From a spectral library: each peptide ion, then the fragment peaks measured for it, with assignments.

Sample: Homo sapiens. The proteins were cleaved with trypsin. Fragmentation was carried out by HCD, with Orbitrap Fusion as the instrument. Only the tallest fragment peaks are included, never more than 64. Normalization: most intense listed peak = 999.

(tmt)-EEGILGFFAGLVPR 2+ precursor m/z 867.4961
120.081 354 imm. F
136.075 127
149.520 147
149.526 147
149.532 294
149.538 484
149.544 714
149.552 999
149.558 468
149.564 362
149.571 152
149.576 143
173.456 687
173.465 151
175.119 280 y(1)
230.170 862 cleaved tag
248.180 183
255.145 326 y(2)-NH3
272.170 301 y(2)
315.154 284
331.216 140 a(1)
359.212 275 b(1)
376.276 386
488.253 316 b(2)
545.278 331 b(3)
630.364 214 a(4)
638.264 334
658.361 362 b(4)
754.380 450
766.383 234
771.447 378 b(5)
828.462 360 b(6)
857.912 171
858.411 238
858.488 139 prec-H2O(2+)
858.989 202 prec-NH3(2+)
864.429 397
870.406 124
906.516 145 y(8)
963.540 449 y(9)
975.527 365 b(7)
977.509 147
979.459 646
1048.547 145
1076.625 459 y(10)
1095.567 284
1101.568 131
1123.607 128
1189.702 141 y(11)
1246.731 433 y(12)
1250.662 399 b(10)
1251.646 231
1319.607 281
1335.732 168
1363.737 209 b(11)
1375.566 252
1375.763 469 y(13)
1418.671 138
1462.801 206 b(12)
1504.808 283
1575.669 475
1576.853 537
1577.687 554
1577.851 616
Posterior probability: 99%

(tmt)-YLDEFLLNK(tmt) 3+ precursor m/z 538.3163
102.055 23 imm. E
110.071 35
120.081 510 imm. F
149.044 18
166.060 18
167.056 35
173.459 100
175.118 26
185.164 18
199.181 55 internal LL-CO
216.144 22
219.149 57
227.175 17 internal LL
230.170 179 cleaved tag
235.119 39
247.144 104
293.691 22 y(3)-NH3(2+)
299.062 105
301.058 134
302.204 28 y(3)(2+)
330.269 19
346.212 25
361.026 26
376.275 302 y(1)
386.260 18
393.233 55 b(1)
416.036 18
416.233 16
417.034 82
419.227 59
433.298 33
467.753 107
473.292 123 y(2)-NH3
489.315 37
490.318 973 y(2)
501.287 62
505.105 24
506.317 54 b(2)
531.261 183
572.331 20
581.970 75
586.377 63 y(3)-NH3
602.398 20
603.403 629 y(3)
621.345 251 b(3)
644.345 218
647.365 19
689.867 17
700.391 52
716.488 96 y(4)
722.393 72 a(4)
749.387 29
750.387 929 b(4)
757.430 143
837.447 32
856.498 19
869.462 195 a(5)
879.446 19 b(5)-H2O
896.451 41
897.456 999 b(5)
934.502 204
982.546 63 a(6)
1010.540 306 b(6)
1047.585 18
Posterior probability: 99%

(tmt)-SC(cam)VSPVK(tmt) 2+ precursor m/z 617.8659
110.071 13
119.732 24
119.956 13
120.067 17
154.464 26
154.472 18
154.589 18
154.597 14
173.150 32
173.457 114
175.156 17
176.160 33
188.160 30
229.167 19
230.170 489 cleaved tag
248.181 43
289.207 55 a(1)
313.244 14
317.202 172 b(1)
359.249 13 y(1)-NH3
376.275 356 y(1)
405.796 14
449.237 64 a(2)
475.347 35 y(2)
477.233 257 b(2)
485.292 35
548.306 198 a(3)
571.394 13
572.398 553 y(3)
572.863 27
576.301 329 b(3)
595.362 13
595.875 17
596.840 27
602.859 56
608.357 18
608.860 173 prec-H2O(2+)
633.323 18
635.339 60 a(4)
641.418 13 y(4)-H2O
645.327 34 b(4)-H2O
658.425 19
659.429 516 y(4)
662.330 13
663.334 465 b(4)
698.385 23
758.497 131 y(5)
831.461 75 a(6)
848.447 16
859.454 169 b(6)
877.465 74
918.531 176 y(6)
920.468 15
987.553 20
1005.560 243
1047.579 16
1059.574 50
1062.597 48
1063.584 19
1075.588 23
1076.597 530
1076.737 13
1077.598 999
1080.606 689
Posterior probability: 99%